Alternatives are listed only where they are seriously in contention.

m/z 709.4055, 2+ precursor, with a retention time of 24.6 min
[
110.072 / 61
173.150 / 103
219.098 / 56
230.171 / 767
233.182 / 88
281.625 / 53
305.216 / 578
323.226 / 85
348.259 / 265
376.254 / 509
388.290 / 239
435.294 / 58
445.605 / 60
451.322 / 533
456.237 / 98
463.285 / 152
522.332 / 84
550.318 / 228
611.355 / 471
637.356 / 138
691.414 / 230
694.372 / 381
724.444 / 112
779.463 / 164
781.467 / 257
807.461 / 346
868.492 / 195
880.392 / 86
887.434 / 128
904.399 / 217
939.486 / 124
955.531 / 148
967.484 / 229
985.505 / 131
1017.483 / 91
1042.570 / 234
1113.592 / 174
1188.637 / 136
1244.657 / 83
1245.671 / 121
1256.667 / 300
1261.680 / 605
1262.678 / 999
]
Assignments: y1 at 451.322, y2 at 611.355, y3 at 724.444, y4 at 781.467, y5 at 868.492, y6 at 955.531, y7 at 1042.570, b1 at 376.254, b2 at 463.285, b3 at 550.318, b4 at 637.356, b5 at 694.372, b6 at 807.461, b7 at 967.484, a1 at 348.259, a2 at 435.294, a3 at 522.332, a6 at 779.463, whole tag at 305.216
Candidates, best first:
  (tmtpro)-ASSSGLC(cam)K(tmtpro) (0.99)
Mods: a TMTpro tag on the N-terminus, carbamidomethylation on C7 and a TMTpro tag on K8
Formula: C47[13C]14H106N12[15N]4O19S
Calculated mass: 1416.7892 Da
Share of listed intensity explained: 50%
Backbone bonds with an ion: 7 of 7
Protein match: A-kinase anchor protein SPHKAP (Sphkap, Q6NSW3)
Protein positions: 1265-1272
Observed mass: 1416.796 Da

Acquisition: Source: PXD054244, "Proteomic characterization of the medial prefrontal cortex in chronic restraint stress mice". The sample was sourced from Mus musculus. Conditions of this sample: material: medial prefrontal cortex. Protein cleavage by trypsin. Note that the instrument was Orbitrap Fusion Lumos.